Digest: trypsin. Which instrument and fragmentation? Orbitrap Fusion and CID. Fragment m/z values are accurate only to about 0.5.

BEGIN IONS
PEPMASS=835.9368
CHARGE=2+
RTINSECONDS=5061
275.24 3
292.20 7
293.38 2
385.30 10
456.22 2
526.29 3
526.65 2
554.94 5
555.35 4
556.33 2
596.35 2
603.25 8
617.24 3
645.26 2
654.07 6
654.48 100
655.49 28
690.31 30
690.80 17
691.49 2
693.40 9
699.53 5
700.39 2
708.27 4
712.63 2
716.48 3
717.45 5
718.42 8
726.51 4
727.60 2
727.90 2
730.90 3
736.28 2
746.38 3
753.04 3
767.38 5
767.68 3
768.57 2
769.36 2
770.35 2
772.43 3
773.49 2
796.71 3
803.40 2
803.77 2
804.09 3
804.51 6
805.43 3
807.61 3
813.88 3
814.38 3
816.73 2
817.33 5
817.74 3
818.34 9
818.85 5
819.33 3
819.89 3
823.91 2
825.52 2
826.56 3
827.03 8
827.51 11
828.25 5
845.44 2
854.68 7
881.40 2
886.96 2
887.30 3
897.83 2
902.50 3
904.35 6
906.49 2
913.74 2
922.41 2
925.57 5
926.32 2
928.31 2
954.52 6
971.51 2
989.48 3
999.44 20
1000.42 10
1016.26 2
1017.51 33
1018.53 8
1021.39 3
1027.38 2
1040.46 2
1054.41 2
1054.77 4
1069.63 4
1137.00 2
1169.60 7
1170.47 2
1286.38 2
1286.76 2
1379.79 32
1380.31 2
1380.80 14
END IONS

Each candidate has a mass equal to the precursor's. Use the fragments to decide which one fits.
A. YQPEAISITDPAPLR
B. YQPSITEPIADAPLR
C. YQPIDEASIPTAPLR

Answer: C

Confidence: firm
Matched peaks:
| m/z | ion |
|---|---|
| 275.24 | b2-NH3 |
| 292.20 | b2 |
| 385.30 | y3 |
| 456.22 | y4 |
| 617.24 | b5 |
| 654.48 | y6 |
| 655.49 | y6 isotope |
| 690.31 | y13++ |
| 718.42 | a6 |
| 746.38 | b6 |
| 767.38 | y7 |
| 817.33 | b7 |
| 854.68 | y8 |
| 904.35 | b8 |
| 925.57 | y9 |
| 999.44 | b9-H2O |
| 1000.42 | b9-H2O isotope |
| 1017.51 | b9 |
| 1018.53 | b9 isotope |
| 1054.77 | y10 |
| 1169.60 | y11 |
| 1170.47 | y11 isotope |
| 1286.76 | b12 |
| 1379.79 | y13 |